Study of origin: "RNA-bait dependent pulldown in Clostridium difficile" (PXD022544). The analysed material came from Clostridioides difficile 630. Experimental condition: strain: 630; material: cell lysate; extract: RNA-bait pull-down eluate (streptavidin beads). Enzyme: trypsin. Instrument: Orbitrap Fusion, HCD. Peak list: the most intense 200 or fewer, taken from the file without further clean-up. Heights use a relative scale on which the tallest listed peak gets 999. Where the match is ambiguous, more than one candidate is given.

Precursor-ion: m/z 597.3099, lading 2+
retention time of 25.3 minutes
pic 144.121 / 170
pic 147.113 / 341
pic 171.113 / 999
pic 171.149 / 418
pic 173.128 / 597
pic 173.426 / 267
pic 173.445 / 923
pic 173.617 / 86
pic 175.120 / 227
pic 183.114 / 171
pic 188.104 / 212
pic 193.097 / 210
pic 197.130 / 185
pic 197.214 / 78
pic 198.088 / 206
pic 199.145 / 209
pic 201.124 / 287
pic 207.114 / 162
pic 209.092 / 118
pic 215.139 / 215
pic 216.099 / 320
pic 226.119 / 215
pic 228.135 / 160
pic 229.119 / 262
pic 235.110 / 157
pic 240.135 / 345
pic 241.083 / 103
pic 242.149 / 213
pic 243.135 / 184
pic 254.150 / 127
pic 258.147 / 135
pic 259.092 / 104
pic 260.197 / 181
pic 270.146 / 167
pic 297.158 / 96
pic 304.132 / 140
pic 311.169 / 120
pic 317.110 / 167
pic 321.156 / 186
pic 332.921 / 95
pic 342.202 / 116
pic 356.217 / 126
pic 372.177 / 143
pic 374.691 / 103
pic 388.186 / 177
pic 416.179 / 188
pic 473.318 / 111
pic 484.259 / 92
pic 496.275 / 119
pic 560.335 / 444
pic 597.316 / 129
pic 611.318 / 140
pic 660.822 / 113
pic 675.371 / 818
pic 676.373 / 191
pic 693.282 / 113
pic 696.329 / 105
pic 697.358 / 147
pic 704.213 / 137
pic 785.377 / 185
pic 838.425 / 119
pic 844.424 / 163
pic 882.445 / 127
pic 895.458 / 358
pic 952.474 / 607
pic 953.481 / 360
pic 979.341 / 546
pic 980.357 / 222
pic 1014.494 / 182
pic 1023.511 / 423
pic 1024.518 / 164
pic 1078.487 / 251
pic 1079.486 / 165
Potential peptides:
  GLAGGYN[+0.9840]SNVLK (prob. 0.98)
Mass error: -3.0 ppm; Share of listed intensity explained: 34%; Backbone bonds with an ion: 9 of 11
Peak annotations: y1 at 147.11 | b2 at 171.11 | b3 at 242.15 | y2 at 260.20 | N[+0.9840]SN internal at 317.11 | N[+0.9840]SNV internal at 416.18 | y4 at 473.32 | y5 at 560.34 | parent++ at 597.32 | y6 at 675.37 | y6 isotope at 676.37 | y7 at 838.43 | y8 at 895.46 | y9 at 952.47 | y9 isotope at 953.48 | y10 at 1023.51 | y10 isotope at 1024.52